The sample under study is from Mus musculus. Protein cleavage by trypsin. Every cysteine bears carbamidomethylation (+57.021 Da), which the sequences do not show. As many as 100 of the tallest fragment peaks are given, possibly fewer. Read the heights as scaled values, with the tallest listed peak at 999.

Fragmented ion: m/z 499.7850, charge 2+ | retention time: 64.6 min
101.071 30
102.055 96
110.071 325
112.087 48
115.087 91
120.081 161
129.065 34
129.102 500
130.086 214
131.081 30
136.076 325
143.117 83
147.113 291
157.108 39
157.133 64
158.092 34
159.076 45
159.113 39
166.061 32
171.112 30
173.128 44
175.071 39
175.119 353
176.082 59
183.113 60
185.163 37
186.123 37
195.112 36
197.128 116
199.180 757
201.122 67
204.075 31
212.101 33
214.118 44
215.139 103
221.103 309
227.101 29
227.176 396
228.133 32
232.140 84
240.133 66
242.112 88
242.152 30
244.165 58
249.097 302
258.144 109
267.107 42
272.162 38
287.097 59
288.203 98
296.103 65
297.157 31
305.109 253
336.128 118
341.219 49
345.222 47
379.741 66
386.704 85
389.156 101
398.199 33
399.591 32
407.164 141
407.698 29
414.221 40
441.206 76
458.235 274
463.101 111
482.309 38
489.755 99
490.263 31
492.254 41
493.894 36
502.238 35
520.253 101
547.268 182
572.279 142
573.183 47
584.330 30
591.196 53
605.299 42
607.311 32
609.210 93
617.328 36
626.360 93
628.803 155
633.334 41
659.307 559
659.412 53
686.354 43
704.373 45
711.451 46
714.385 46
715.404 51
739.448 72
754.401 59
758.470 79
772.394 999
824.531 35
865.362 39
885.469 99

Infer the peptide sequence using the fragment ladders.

Precursor: m/z 499.7850; charge: 2+; neutral mass: 997.555 Da.

y ladder as read from the C-terminus, with water plus a proton (19.018) as the base:
y1 175.119: +156.101 = R
y2 232.140: +57.021 = G
y4 458.235: +226.095 = a mass that would fit E + P
y5 572.279: +114.044 = N
y6 659.307: +87.028 = S
y7 772.394: +113.087 = L/I
Delta mass, final y ion to intact peptide (MH+): 226.17 = maybe L/I + L/I

Partial sequence: <gap 226.17>LSN<gap 226.095>GR. Mass does not tell L from I, so L stands for either.

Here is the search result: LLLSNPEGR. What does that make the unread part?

Gap 226.17 -> LL (226.168)
Gap 226.095 -> PE (226.095)
Its calculated mass is 997.556 Da, and the precursor gives 997.555.

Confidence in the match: 0.99
Peak assignments: 102.055 imm(E); 112.087 imm(R-NH3); 157.108 y1-H2O; 158.092 y1-NH3; 175.119 y1; 199.180 a2; 227.176 b2; 232.140 y2; 386.704 y7++; 441.206 y4-NH3; 458.235 y4; 572.279 y5; 659.307 y6; 772.394 y7